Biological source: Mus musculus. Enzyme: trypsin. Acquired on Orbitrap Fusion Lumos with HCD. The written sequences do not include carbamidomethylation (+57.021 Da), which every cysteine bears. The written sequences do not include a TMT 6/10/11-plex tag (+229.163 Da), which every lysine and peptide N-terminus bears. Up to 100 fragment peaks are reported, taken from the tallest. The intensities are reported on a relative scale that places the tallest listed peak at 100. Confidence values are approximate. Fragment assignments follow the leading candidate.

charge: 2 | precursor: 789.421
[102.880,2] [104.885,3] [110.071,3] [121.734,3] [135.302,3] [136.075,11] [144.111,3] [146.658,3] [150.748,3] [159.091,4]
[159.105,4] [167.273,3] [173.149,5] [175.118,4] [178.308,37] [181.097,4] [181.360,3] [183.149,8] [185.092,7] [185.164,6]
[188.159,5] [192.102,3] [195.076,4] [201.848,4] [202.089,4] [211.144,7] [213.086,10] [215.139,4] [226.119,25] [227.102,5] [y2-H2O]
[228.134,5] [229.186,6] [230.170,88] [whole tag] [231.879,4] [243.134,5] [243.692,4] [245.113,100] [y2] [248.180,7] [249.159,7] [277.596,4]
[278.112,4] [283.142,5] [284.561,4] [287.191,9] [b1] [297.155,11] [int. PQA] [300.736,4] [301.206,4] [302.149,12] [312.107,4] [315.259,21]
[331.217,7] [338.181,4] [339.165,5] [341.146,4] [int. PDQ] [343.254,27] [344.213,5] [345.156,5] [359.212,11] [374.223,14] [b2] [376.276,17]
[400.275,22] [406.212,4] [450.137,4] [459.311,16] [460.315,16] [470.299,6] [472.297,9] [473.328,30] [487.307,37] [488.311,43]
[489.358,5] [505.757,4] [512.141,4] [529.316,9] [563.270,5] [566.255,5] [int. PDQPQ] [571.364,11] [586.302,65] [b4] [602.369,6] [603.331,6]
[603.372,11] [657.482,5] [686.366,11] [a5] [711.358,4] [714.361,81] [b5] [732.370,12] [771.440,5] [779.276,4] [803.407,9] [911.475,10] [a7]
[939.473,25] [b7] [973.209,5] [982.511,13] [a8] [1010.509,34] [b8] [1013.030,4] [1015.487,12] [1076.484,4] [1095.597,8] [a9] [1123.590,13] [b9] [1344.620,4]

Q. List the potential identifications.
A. GSPDQPQALPLPE
Probability correct: 0.99
Other possibilities: none close